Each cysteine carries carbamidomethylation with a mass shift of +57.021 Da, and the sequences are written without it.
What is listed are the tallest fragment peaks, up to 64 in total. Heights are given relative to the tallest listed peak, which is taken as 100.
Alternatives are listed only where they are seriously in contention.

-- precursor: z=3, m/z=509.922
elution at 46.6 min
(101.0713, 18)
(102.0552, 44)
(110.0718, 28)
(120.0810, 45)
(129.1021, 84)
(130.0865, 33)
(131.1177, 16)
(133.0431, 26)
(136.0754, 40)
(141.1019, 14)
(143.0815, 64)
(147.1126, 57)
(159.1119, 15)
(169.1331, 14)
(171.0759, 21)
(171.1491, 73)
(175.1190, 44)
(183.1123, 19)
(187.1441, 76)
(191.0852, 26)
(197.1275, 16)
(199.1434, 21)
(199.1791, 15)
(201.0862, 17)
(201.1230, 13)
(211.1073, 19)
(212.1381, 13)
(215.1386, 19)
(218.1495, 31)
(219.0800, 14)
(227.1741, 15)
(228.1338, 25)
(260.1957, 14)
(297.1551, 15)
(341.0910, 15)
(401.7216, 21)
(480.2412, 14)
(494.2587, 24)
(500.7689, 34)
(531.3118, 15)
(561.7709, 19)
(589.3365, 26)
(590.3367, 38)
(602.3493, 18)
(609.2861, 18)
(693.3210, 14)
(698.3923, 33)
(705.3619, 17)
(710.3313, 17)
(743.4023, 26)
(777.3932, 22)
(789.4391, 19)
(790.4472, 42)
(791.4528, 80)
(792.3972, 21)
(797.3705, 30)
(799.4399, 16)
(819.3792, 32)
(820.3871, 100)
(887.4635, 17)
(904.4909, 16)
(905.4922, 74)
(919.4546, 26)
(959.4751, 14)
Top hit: KITSTAESTDFEAK - 0.99
Modified residues: none | Calculated monoisotopic mass: 1526.7464 Da | Explained intensity: 23% | Source protein: Solute carrier organic anion transporter family member 4C1 (Slco4c1, Q8BGD4) | Location: 551-564 | Measured neutral mass: 1526.744 Da | Order not fixed by the main ion series: K1-T5, F11-E12
Identified fragments: imm(E) at 102.06 | imm(F) at 120.08 | y1-H2O at 129.10 | y1-NH3 at 130.09 | y1 at 147.11 | y2-NH3 at 201.12 | y2 at 218.15 | y4 at 494.26 | b5 at 531.31 | b6 at 602.35 | y5 at 609.29 | y6 at 710.33 | y7 at 797.37

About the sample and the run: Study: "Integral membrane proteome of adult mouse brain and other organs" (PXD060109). The sample under study is from Mus musculus. Sample conditions: genotype: wild type; material: lung; extract: integral membrane fraction (carbonate-extracted); time: adult. Peptides were produced with trypsin as the protease.